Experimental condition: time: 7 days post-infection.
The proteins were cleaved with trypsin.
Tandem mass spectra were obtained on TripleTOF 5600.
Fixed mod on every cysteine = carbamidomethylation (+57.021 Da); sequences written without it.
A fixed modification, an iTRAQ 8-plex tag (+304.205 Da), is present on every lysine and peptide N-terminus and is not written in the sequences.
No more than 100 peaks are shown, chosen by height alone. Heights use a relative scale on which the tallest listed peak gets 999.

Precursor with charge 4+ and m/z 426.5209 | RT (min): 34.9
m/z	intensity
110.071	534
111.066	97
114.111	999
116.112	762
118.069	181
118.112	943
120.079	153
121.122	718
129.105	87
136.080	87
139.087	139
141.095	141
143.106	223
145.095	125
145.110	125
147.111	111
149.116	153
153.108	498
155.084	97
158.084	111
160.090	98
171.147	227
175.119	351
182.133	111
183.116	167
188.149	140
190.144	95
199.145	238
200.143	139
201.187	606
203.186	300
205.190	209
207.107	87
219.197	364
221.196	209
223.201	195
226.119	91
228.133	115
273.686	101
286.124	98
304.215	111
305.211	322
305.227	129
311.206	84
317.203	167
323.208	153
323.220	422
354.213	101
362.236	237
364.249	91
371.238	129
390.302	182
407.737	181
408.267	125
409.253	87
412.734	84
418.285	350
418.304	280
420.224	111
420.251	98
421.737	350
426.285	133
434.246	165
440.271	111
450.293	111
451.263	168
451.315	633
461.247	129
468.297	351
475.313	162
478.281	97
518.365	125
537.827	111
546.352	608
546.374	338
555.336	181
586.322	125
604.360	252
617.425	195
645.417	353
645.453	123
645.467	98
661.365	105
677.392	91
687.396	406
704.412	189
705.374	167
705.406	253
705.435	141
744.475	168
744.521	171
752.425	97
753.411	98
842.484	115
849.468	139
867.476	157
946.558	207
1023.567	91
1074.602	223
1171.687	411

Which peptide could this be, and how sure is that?
GLETHLIALK, very strong, 99%

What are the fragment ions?
110.071 [imm H]; 114.111 [reporter ion]; 116.112 [reporter ion]; 118.112 [reporter ion]; 121.122 [reporter ion]; 305.211 [tag ion]; 362.236 [b1]; 412.734 [b5-H2O++]; 421.737 [b5++]; 451.315 [y1]; 475.313 [b2]; 478.281 [b6++]; 604.360 [b3]; 617.425 [y3-H2O]; 687.396 [b4-H2O]; 705.406 [b4]; 842.484 [b5]

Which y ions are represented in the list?
y1.